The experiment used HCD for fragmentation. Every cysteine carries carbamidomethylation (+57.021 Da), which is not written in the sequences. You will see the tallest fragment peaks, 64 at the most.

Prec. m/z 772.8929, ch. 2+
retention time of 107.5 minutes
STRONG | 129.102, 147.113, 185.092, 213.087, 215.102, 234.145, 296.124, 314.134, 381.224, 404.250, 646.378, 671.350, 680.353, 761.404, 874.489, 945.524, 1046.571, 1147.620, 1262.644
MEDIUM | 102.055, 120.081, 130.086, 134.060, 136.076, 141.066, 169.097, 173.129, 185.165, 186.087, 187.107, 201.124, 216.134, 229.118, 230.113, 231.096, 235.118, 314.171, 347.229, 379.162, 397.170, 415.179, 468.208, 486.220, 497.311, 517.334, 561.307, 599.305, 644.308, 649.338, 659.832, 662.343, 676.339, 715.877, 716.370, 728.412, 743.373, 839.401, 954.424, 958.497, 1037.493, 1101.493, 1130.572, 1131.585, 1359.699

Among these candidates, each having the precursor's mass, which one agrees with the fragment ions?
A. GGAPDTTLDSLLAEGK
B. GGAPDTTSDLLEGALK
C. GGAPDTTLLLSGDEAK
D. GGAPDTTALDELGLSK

GGAPDTTALDELGLSK, option D. Matched b and y ions per candidate: 9 for A, 9 for B, 9 for C and 16 for D.

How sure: 99%
Ions assigned: 102.06 -> E immonium, 129.10 -> y1-H2O, 130.09 -> y1-NH3, 147.11 -> y1, 169.10 -> AP internal, 173.13 -> LS-CO internal, 185.09 -> PD-CO internal, 186.09 -> b3, 201.12 -> LS internal, 213.09 -> PD internal, 216.13 -> y2-H2O, 229.12 -> LD internal, 234.15 -> y2, 296.12 -> PDT-H2O internal, 314.13 -> PDT internal, 347.23 -> y3, 404.25 -> y4, 415.18 -> PDTT internal, 486.22 -> PDTTA internal, 517.33 -> y5, 599.31 -> PDTTAL internal, 646.38 -> y6, 671.35 -> y13-H2O^2, 680.35 -> y13^2, 715.88 -> y14^2, 761.40 -> y7, 874.49 -> y8, 945.52 -> y9, 1046.57 -> y10, 1147.62 -> y11, 1262.64 -> y12, 1359.70 -> y13